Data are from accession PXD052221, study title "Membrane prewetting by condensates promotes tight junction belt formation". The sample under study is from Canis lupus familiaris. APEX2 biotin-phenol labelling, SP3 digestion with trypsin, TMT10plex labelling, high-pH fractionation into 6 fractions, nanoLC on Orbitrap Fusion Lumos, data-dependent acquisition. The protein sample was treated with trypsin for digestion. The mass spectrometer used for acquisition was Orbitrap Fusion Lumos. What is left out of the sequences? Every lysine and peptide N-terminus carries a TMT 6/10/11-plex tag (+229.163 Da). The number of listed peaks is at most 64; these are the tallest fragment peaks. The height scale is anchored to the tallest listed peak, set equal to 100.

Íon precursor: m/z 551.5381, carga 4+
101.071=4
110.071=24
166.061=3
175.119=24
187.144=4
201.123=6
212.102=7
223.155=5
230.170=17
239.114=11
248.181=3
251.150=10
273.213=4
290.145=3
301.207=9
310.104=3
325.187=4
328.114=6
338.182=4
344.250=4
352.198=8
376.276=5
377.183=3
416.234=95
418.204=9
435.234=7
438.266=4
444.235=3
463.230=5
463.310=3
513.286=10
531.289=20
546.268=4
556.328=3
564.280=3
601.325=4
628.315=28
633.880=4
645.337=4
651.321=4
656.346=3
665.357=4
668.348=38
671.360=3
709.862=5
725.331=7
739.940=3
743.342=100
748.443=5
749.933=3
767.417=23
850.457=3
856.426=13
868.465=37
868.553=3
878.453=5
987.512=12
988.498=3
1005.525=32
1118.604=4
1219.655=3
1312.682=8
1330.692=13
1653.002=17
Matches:
- ADPDDLQTLHTVHLQDR (confidence 99%)
Calculated monoisotopic mass: 2202.1232 Da
Precursor error: +0.0 ppm
Protein match: Calpain-5 (CAPN5, A0A8C0P1B0)
Species: Canis lupus
Marked peaks: {"imm. Q": 101.07, "imm. H": 110.07, "y1+": 175.12, "internal-TV": 201.12, "internal-LH-CO": 223.16, "whole tag": 230.17, "internal-HT": 239.11, "internal-LH": 251.15, "a1+": 273.21, "y2+": 290.15, "b1+": 301.21, "internal-DPD": 328.11, "internal-HTV": 338.18, "internal-TLH": 352.20, "b2+": 416.23, "y3+": 418.20, "b3+": 513.29, "y4+": 531.29, "y10-H2O++": 601.33, "b4+": 628.32, "y5-NH3+": 651.32, "y11-H2O++": 665.36, "y5+": 668.35, "b11-H2O++": 709.86, "b5-H2O+": 725.33, "b5+": 743.34, "y6+": 767.42, "y7-H2O+": 850.46, "b6+": 856.43, "y7+": 868.47, "y8-H2O+": 987.51, "y8-NH3+": 988.50, "y8+": 1005.53, "y9+": 1118.60, "y10+": 1219.66, "y11-NH3+": 1330.69}